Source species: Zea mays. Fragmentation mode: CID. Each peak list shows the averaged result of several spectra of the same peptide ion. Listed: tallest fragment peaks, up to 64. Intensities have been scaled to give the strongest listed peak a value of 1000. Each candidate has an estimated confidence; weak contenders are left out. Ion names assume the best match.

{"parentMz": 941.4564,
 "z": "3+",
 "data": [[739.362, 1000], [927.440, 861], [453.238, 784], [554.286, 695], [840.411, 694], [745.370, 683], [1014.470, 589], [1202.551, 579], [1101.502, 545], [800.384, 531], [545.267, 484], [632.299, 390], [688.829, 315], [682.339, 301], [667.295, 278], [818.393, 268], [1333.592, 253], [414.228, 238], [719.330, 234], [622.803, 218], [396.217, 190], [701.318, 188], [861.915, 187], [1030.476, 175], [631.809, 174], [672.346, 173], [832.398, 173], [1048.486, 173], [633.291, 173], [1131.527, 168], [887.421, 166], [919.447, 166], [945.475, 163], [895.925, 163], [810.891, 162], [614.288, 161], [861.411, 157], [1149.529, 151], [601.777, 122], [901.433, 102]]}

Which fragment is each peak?
y4 at 453.238 | y5 at 554.286 | y6 at 682.339 | y7 at 739.362 | y8 at 840.411 | y9 at 927.440 | y10 at 1014.470 | y11 at 1101.502 | y12 at 1202.551 | y12^2 at 601.777 | y13 at 1333.592 | y13^2 at 667.295 | b5 at 414.228 | b6 at 545.267 | b7 at 632.299 | b8 at 719.330 | b9 at 818.393 | b10 at 919.447 | b11 at 1048.486 | b12 at 1149.529 | b5-H2O at 396.217 | b7-H2O at 614.288 | b8-H2O at 701.318 | b9-H2O at 800.384 | b10-H2O at 901.433 | b11-H2O at 1030.476 | b12-H2O at 1131.527 | b7 13C at 633.291

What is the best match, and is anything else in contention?
AALSAMSSVTETLNIMTSSSTGQTPLSH 0.99